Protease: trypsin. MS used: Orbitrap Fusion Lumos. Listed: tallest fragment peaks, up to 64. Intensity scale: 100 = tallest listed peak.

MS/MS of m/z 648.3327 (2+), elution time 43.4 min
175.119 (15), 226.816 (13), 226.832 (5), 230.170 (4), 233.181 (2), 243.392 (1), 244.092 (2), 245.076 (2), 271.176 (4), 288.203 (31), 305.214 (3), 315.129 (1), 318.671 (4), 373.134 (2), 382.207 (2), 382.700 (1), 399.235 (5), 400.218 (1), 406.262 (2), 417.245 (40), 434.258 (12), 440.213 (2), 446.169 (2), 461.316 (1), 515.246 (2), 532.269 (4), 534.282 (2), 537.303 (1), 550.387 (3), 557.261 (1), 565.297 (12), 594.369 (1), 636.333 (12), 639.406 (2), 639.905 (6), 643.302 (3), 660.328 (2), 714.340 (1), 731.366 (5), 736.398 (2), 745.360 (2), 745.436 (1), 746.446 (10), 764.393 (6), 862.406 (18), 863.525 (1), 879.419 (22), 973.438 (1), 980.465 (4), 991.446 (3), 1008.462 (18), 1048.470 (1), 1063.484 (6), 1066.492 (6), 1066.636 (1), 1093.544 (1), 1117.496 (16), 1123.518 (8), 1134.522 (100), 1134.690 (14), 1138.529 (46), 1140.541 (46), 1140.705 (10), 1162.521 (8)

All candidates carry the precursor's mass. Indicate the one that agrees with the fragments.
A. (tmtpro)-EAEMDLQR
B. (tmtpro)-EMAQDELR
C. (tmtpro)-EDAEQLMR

(B)

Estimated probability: 0.99
Annotated peaks:
mz,ion
175.119,y1+
271.176,y2-NH3+
288.203,y2+
305.214,cleaved tag
315.129,internal AQD
373.134,internal QDE
399.235,y3-H2O+
400.218,y3-NH3+
406.262,a1+
417.245,y3+
434.258,b1+
446.169,internal MAQD
515.246,y4-NH3+
532.269,y4+
537.303,a2+
565.297,b2+
636.333,b3+
643.302,y5-NH3+
660.328,y5+
714.340,y6-NH3+
731.366,y6+
736.398,a4+
764.393,b4+
862.406,y7+
879.419,b5+
980.465,a6+
1008.462,b6+